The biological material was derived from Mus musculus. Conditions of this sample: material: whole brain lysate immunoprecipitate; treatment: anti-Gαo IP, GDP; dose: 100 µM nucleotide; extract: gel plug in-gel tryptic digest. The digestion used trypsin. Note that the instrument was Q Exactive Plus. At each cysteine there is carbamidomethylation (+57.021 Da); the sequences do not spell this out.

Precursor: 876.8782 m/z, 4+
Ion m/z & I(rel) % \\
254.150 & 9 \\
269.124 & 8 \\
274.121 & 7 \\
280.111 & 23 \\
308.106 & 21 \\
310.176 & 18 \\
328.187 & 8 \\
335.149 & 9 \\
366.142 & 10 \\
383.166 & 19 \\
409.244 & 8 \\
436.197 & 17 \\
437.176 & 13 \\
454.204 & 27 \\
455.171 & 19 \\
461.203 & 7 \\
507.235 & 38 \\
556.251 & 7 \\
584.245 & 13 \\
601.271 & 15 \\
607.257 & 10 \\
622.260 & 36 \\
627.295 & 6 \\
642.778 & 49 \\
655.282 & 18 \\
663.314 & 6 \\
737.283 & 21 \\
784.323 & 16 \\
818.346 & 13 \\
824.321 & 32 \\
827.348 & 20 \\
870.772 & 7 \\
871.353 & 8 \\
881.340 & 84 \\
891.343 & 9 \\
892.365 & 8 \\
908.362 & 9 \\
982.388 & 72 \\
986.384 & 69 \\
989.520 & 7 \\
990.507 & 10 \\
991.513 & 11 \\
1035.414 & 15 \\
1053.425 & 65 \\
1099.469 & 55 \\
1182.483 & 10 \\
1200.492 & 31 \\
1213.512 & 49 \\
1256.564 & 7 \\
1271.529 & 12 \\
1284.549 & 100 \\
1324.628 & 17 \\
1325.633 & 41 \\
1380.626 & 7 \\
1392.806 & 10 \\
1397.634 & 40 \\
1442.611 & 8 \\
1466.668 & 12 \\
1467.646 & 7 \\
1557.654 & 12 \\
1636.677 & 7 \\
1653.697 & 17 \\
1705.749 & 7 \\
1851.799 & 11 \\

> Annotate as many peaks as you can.
internal PNG (269.124), internal IC (274.121), internal CF-CO (280.111), internal CF (308.106), y2 (335.149), internal PNGN (383.166), y3 (436.197), internal PNGNA (454.204), internal CFF (455.171), b4 (461.203), y4 (507.235), internal PNGNAF (601.271), b11(2+) (607.257), y5 (622.260), b12(2+) (642.778), b6 (655.282), y6 (737.283), b7 (784.323), y16-H2O(2+) (818.346), y7 (824.321), y16(2+) (827.348), b8 (871.353), y8 (881.340), y17-NH3(2+) (892.365), y9 (982.388), b9 (986.384), y10-H2O (1035.414), y10 (1053.425), b10 (1099.469), y11-H2O (1182.483), y11 (1200.492), b11 (1213.512), y12 (1271.529), b12 (1284.549), b13 (1397.634), b14 (1557.654), y16-NH3 (1636.677), y16 (1653.697), b16 (1851.799)

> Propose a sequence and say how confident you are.
[-17.0265]-QTFTGHESDINAICFFPNGNAFATGSDDATCR
Confidence in the match: 0.99
Could also be: -

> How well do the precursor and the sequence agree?
Calculation gives m/z 876.8768, hence an error of +1.5 ppm.

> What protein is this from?
Guanine nucleotide-binding protein G(I)/G(S)/G(T) subunit beta-1 (Gnb1, P62874), residues 220 to 251.

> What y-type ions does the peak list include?
y2, y3, y4, y5, y6, y7, y8, y9, y10, y11, y12 and y16.

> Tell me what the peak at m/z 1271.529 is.
The peak at m/z 1271.529 belongs to y12, i.e. the last 12 residues (AFATGSDDATCR), charge 1+.